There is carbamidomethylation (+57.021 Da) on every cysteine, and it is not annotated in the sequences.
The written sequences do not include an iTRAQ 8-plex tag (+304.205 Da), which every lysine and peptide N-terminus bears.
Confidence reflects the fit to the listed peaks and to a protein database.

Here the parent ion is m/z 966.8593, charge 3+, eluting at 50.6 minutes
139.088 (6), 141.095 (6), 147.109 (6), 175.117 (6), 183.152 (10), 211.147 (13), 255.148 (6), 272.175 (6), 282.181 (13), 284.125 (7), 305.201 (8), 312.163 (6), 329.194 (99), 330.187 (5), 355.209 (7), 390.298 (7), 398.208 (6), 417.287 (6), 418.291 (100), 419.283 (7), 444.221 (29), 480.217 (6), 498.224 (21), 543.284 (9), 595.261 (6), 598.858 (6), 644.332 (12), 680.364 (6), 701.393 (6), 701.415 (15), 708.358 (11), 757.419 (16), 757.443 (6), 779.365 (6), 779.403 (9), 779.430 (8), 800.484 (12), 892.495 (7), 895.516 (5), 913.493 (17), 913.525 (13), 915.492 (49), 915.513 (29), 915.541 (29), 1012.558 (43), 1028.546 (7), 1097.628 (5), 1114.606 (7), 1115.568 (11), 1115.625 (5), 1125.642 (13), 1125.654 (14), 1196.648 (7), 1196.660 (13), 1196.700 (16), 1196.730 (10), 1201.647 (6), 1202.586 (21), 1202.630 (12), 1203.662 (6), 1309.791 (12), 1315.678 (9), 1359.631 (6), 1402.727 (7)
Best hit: IPADVDPLAITSSLSSDGVLTVNGPR (strong, 90%)
PTMs: only the fixed ones | Formula: C119[13C]7H212N33[15N]O43 | Calculated mass: 2897.5653 Da | Precursor error: -3.2 ppm | Cleavages seen: 12 of 25 | Protein: Alpha-crystallin B chain (CRYAB, A0ABI7Z4K2) | Protein's organism: Felis catus
Labelled peaks:
b1	418.29
y3	329.19
b7	1012.56
b6	915.51
internal PADVD	498.22
b9	1196.70
b4	701.42
internal PLA	282.18
b8	1125.64
b10	1309.79
b5	800.48
internal PAD	284.13
a1	390.30
y11	1114.61
y3-NH3	312.16
y2-NH3	255.15
y2	272.18
y1	175.12
y9-NH3	895.52

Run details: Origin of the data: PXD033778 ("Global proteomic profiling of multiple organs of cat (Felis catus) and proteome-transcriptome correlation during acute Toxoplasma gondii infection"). The sample was prepared from Felis catus. Sample details: time: 7 days post-infection. The proteins underwent trypsin digestion. The measurements were made on TripleTOF 5600.